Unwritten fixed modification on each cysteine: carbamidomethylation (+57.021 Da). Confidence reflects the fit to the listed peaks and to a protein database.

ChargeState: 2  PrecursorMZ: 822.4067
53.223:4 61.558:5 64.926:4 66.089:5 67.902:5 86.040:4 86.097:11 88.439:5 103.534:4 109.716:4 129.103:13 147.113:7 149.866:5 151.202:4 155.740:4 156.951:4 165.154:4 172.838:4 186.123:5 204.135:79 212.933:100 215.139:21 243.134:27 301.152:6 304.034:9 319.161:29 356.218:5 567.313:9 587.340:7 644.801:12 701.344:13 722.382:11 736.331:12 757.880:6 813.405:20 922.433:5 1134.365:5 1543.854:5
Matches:
#1 EILGTAHSVGCTVDGK - very high, 99%
Mods: only the fixed ones
Formula: C68H114N20O25S
Precursor mass error: +0.2 ppm
Cleavages seen: 8 of 15
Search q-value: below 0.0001
Protein match: Large subunit ribosomal protein L12 (CNAG_01480, J9VTA4)
Taxon: Cryptococcus neoformans
Measured neutral mass: 1642.799 Da
Order not fixed by the main ion series: G4-H7, S8-V9, G10-V13
Assigned peaks:
* 204.135 = y2+
* 319.161 = y3+
* 243.134 = b2+
* 215.139 = a2+
* 813.405 = prec-H2O++
* 129.103 = y1-H2O+
* 701.344 = y14++
* 644.801 = y13++
* 736.331 = y7+
* 86.097 = immonium L/I
* 722.382 = b7+
* 567.313 = b6-H2O+
* 147.113 = y1+
* 757.880 = y15++
* 301.152 = y3-H2O+
* 356.218 = b3+
* 186.123 = y2-H2O+
* 922.433 = y9+

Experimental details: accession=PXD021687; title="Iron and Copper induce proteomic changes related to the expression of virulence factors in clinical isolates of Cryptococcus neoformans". Sample: Cryptococcus neoformans VNI. Experimental condition: strain: clinical isolate 2807 (VNI); material: cytoplasmic protein extract of yeast cells; medium: minimal medium. Protein cleavage by trypsin. Instrument of acquisition: Q Exactive HF.